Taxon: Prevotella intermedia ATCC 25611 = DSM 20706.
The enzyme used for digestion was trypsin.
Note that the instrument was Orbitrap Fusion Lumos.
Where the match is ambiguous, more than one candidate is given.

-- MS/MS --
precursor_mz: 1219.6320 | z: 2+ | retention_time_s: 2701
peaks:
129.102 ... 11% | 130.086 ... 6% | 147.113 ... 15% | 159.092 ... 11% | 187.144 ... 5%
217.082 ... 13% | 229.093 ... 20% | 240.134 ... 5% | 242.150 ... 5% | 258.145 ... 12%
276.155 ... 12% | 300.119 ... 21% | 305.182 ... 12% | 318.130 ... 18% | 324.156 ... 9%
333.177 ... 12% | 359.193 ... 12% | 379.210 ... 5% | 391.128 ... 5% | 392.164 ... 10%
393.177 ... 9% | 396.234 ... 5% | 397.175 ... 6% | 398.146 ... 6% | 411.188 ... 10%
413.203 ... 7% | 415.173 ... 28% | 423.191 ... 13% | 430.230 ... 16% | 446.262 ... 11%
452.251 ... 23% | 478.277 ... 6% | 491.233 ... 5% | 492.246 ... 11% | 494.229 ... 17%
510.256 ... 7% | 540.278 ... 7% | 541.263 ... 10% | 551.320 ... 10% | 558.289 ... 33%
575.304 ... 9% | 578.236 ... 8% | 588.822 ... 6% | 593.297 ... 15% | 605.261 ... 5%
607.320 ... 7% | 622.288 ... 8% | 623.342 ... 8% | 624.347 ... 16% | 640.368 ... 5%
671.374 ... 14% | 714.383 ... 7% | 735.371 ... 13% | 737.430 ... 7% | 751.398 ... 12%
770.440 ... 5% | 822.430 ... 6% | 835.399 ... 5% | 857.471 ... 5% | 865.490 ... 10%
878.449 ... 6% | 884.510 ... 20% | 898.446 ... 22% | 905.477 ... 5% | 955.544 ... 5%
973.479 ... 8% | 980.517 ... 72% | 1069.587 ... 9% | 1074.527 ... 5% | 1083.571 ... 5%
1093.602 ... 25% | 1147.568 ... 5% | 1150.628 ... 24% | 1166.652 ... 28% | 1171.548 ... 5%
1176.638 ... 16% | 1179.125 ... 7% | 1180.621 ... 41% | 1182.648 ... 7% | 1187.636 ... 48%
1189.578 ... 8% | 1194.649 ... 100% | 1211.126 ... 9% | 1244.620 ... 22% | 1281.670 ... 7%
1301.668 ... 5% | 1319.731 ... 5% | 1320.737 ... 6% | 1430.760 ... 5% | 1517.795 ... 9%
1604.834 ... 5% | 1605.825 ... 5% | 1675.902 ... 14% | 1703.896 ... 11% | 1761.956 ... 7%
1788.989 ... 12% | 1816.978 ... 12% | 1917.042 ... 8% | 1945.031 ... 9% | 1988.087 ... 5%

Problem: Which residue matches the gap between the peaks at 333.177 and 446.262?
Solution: The distance between the peaks is 113.085, which fits the residue mass of leucine or isoleucine (L/I), 113.084.

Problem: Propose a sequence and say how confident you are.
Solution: NNWYVGASVQHLNAPLVELGEK
Conf.: 0.99

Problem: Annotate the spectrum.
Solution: 129.102 is y1-18, 130.086 is y1-17, 147.113 is y1, 159.092 is Imm-W, 229.093 is b2, 258.145 is y2-18, 276.155 is y2, 333.177 is y3, 398.146 is b3-17, 415.173 is b3, 446.262 is y4, 575.304 is y5, 578.236 is b4, 884.510 is y8, 955.544 is y9, 1069.587 is y10, 1319.731 is y12, 1320.737 is y12 M+1, 1430.760 is y13-17, 1761.956 is y17

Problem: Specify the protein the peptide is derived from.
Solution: Type IX secretion system membrane protein PorP/SprF (CUB97_03870, A0A2M8MB84), residues 179 to 200.

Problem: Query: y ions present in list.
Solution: y1, y2, y3, y4, y5, y8, y9, y10, y12 and y17.